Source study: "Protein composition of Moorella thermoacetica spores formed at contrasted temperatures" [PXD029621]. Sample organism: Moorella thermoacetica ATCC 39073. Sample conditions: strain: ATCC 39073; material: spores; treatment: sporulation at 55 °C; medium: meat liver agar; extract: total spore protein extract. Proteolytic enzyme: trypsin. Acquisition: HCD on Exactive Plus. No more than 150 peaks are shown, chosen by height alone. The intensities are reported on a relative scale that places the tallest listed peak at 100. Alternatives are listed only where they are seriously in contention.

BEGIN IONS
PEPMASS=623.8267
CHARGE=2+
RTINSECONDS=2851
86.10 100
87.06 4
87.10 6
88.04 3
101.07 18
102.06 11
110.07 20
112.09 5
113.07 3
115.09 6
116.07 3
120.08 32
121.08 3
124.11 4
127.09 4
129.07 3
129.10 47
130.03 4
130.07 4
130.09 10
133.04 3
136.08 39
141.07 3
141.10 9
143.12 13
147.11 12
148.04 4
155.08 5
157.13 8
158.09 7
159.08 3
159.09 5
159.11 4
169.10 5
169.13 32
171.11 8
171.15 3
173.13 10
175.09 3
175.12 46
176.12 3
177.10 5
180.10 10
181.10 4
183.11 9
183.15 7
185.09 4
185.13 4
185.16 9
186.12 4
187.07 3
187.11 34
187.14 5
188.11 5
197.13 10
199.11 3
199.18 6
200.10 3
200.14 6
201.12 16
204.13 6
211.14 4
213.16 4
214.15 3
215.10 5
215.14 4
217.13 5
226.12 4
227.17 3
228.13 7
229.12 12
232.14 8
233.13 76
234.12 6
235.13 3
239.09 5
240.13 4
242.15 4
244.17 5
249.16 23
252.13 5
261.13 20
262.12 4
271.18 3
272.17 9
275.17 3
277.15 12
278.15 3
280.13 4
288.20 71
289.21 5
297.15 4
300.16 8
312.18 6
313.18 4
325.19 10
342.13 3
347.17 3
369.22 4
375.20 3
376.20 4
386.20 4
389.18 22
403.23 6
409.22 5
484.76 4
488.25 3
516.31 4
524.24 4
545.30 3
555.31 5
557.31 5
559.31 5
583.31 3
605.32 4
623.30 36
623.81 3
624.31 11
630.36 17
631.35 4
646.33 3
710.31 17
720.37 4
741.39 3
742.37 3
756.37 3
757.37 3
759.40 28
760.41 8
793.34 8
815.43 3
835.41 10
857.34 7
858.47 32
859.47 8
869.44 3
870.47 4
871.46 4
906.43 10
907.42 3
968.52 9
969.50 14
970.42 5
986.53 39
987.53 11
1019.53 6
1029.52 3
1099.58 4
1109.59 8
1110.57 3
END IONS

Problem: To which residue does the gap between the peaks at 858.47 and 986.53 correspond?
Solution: A difference of 128.06 is observed; it matches glutamine (Q), residue mass 128.06.

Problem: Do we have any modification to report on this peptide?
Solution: Yes, modified as follows: oxidation on M1.

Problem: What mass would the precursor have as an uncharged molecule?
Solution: 1245.639 Da; that is (m/z − 1.00728) times 2.

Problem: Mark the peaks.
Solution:
- 86.10: imm(L/I)
- 87.06: imm(N)
- 87.10: imm(L/I) iso1
- 88.04: imm(D)
- 101.07: imm(Q)
- 102.06: imm(E)
- 112.09: imm(R-NH3)
- 158.09: y1-NH3
- 175.12: y1
- 176.12: y1 iso1
- 197.13: b2-CH4SO
- 200.14: internal-QV-CO
- 201.12: internal-VE-CO
- 214.15: internal-IQ-CO
- 228.13: internal-QV
- 229.12: internal-VE
- 233.13: a2
- 242.15: internal-IQ
- 261.13: b2
- 271.18: y2-NH3
- 288.20: y2
- 289.21: y2 iso1
- 325.19: b3-CH4SO
- 386.20: y3-NH3
- 389.18: b3
- 403.23: y3
- 484.76: y8-H2O++
- 488.25: b4
- 516.31: y4
- 630.36: y5
- 741.39: y6-H2O
- 742.37: y6-NH3
- 759.40: y6
- 760.41: y6 iso1
- 858.47: y7
- 859.47: y7 iso1
- 968.52: y8-H2O
- 969.50: y8-NH3
- 986.53: y8
- 987.53: y8 iso1

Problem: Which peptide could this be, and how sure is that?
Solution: M[+15.9949]IQVENLDIR, almost certain

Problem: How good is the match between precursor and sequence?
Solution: That is an error of +0.1 ppm, since the calculated m/z is 623.8266.

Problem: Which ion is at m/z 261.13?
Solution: Ion: b2. m/z: 261.13. Corresponds to the first 2 residues (MI), charge 1+.

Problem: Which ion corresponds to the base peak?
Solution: m/z 86.10 is imm(L/I): the immonium ion of leucine or isoleucine.